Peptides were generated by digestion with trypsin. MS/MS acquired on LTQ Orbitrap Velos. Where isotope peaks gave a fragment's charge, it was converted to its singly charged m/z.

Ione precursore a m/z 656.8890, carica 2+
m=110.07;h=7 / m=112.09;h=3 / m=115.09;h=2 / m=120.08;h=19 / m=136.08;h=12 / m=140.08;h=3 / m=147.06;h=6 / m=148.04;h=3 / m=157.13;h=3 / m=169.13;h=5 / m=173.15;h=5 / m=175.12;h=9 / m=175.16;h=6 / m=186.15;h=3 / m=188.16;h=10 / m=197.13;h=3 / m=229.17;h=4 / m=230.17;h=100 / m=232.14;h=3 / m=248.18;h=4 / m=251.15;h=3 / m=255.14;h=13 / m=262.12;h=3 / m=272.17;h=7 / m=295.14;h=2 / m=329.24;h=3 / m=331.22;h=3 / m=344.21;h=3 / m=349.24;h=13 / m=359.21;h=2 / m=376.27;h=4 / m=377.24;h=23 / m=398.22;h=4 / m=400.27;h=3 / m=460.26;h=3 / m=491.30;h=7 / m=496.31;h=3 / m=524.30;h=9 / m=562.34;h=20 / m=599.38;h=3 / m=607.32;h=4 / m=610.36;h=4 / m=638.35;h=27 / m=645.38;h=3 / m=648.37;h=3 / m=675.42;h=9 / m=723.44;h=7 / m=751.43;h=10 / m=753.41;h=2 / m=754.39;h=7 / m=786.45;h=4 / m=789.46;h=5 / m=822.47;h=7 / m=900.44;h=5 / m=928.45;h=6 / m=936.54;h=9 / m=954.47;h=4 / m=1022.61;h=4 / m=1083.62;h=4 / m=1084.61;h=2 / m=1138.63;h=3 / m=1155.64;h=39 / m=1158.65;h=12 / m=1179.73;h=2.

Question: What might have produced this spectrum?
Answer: [TMT6plex]-FFNIAK[TMT6plex]D
Assignment confidence: 99%

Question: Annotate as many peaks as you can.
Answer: [(120.08, "Imm-F"), (230.17, "cleaved tag"), (349.24, "a1"), (377.24, "b1"), (460.26, "y6-NH3^2"), (491.30, "y2"), (496.31, "a2"), (524.30, "b2"), (562.34, "y3"), (610.36, "a3"), (638.35, "b3"), (648.37, "p-NH3^2"), (675.42, "y4"), (723.44, "a4"), (751.43, "b4"), (789.46, "y5"), (822.47, "b5"), (936.54, "y6"), (1179.73, "b6")]